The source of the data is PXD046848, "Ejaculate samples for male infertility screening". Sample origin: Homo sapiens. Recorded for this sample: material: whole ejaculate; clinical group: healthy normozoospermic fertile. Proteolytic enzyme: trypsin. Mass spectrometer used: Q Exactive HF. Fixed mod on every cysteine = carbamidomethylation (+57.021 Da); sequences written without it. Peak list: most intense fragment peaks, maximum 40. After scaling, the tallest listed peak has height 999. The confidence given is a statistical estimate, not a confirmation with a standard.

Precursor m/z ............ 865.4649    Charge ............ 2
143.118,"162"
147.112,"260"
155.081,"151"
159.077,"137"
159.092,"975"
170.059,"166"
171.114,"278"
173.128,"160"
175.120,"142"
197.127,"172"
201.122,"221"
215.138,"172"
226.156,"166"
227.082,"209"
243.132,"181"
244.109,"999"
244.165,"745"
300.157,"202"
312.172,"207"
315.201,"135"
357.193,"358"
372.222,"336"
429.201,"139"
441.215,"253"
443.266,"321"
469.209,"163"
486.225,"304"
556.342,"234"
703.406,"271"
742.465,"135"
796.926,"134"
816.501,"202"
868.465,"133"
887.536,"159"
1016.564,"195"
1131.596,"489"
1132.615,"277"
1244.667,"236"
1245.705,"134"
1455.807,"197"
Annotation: 147.112 (y1 +K); 244.165 (y2 +P); 315.201 (y3 +A); 372.222 (y4 +G); 443.266 (y5 +A); 556.342 (y6 +L); 703.406 (y7 +F); 816.501 (y8 +L); 887.536 (y9 +A); 1016.564 (y10 +E); 1131.596 (y11 +D); 1244.667 (y12 +I); 244.109 (b2 +WG); 357.193 (b3 +L); 486.225 (b4 +E); 226.156 (y2-H2O); 143.118 (int. GL-CO); 171.114 (int. GL); 215.138 (int. LE-CO); 243.132 (int. LE); 159.092 (immonium W)
Candidate sequences:
1. WGLEIDEALFLAGAPK: 99%
Bond coverage: 14 of 15; Source protein: Cytosolic 5'-nucleotidase 1B (NT5C1B, Q96P26); Organism: Homo sapiens; Measured neutral mass: 1728.915 Da